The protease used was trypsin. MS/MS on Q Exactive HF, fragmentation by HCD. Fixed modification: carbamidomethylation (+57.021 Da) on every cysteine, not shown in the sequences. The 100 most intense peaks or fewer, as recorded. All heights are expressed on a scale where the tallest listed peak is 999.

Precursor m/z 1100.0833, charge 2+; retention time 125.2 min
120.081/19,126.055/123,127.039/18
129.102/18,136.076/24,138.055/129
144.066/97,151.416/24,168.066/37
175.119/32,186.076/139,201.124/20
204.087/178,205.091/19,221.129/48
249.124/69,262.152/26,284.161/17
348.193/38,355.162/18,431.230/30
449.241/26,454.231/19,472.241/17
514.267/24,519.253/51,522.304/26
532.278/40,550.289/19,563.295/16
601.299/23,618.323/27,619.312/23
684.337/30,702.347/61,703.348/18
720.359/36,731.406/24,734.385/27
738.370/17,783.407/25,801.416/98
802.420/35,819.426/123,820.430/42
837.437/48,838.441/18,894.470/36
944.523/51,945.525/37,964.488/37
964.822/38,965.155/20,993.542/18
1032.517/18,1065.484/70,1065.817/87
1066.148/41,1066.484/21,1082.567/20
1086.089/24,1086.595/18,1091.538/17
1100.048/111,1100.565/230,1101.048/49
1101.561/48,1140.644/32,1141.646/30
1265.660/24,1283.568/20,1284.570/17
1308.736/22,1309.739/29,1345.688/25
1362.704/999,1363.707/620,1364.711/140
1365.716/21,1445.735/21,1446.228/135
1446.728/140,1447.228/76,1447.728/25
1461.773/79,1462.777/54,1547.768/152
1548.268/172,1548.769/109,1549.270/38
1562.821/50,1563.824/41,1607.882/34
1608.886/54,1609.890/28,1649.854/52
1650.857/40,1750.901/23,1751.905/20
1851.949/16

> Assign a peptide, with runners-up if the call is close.
TFVTTSTVPGSQVYLVQESR
How sure: very high

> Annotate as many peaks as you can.
mz,ion
120.08,immonium F
136.08,immonium Y
175.12,y1
201.12,internal-VT
221.13,a2
249.12,b2
262.15,y2
348.19,b3
431.23,b4-H2O
449.24,b4
519.25,y4
532.28,b5-H2O
550.29,b5
601.30,y5-NH3
618.32,y5
619.31,b6-H2O
720.36,b7-H2O
731.41,y6
738.37,b7
819.43,b8-H2O
820.43,b8-H2O 13C
837.44,b8
838.44,b8 13C
894.47,y7
993.54,y8
1265.66,y11
1345.69,y12-NH3
1362.70,y12
1363.71,y12 13C
1364.71,y12 13C2
1365.72,y12 13C3
1461.77,y13
1462.78,y13 13C
1562.82,y14
1563.82,y14 13C
1649.85,y15
1650.86,y15 13C
1750.90,y16
1751.91,y16 13C
1851.95,y17

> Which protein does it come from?
Paramyosin (100174848, B3VTP0), residues 852 to 871 (shared; other genes: 1).

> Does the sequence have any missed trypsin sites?
Zero missed sites.

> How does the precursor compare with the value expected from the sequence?
theoretical_mz=1100.0682; error=+13.7 ppm.